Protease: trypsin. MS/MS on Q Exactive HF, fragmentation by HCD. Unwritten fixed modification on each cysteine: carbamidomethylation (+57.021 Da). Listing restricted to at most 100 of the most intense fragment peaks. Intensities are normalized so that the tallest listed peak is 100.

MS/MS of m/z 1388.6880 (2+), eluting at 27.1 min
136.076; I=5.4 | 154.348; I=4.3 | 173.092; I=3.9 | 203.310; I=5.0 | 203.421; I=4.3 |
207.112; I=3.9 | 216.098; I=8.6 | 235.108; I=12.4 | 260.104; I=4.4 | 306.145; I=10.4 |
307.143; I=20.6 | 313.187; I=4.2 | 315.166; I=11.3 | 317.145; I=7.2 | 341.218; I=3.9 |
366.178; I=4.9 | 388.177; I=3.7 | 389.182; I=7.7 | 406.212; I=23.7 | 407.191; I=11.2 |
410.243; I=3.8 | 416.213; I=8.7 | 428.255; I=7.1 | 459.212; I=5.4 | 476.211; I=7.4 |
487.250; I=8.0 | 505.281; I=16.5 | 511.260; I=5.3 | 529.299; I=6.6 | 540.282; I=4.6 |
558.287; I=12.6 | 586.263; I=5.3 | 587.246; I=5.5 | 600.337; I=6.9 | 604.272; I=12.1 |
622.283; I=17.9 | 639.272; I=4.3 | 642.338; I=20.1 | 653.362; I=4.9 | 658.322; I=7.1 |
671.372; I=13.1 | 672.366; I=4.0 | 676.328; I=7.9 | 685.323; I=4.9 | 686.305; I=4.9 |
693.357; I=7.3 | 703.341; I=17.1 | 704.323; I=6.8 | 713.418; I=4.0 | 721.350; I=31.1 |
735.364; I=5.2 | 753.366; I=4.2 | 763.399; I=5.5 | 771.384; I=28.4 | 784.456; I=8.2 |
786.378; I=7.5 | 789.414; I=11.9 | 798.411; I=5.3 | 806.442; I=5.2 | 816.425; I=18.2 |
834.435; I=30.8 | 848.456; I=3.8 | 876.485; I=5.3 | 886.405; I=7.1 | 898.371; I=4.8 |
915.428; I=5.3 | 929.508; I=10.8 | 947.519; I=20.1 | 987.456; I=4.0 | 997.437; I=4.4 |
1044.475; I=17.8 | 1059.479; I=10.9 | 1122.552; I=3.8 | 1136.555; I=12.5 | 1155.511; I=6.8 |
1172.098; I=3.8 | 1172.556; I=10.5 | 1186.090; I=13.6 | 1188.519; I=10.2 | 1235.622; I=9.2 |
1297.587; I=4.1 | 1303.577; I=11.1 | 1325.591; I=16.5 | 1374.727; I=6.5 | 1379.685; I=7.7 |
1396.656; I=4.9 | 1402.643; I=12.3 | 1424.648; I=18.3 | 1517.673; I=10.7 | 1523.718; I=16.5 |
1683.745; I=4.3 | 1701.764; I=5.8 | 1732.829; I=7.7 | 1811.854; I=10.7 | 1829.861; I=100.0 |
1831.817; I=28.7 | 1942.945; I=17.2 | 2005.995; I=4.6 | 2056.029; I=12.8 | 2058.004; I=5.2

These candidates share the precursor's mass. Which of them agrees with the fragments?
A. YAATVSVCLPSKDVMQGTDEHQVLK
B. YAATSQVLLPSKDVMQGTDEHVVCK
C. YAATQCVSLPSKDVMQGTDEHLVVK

Choose B, YAATSQVLLPSKDVMQGTDEHVVCK.

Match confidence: 99%
Peak labels:
  136.08 Y immonium
  173.09 AT internal
  207.11 a2
  216.10 SQ internal
  235.11 b2
  260.10 MQ internal
  306.15 b3
  307.14 y2
  313.19 PSK internal
  315.17 SQV internal
  317.15 TSQ internal
  341.22 QVL internal
  366.18 EHV internal
  389.18 b4-H2O
  406.21 y3
  407.19 b4
  416.21 TSQV internal
  476.21 b5-H2O
  505.28 y4
  604.27 b6-H2O
  622.28 b6
  642.34 y5
  658.32 PSKDVM internal
  693.36 a7
  703.34 b7-H2O
  704.32 b7-NH3
  721.35 b7
  753.37 y6-H2O
  771.38 y6
  806.44 a8
  816.43 b8-H2O
  834.44 b8
  886.41 y7
  915.43 y16 2+
  929.51 b9-H2O
  947.52 b9
  987.46 y8
  1044.48 y9
  1136.56 b21 2+
  1155.51 y10-NH3
  1186.09 b22 2+
  1235.62 b23 2+
  1303.58 y11
  1374.73 b13
  1379.69 precursor-H2O 2+
  1402.64 y12
  1517.67 y13
  1811.85 y16-H2O
  1829.86 y16
  1942.95 y17
  2006.00 b19
  2056.03 y18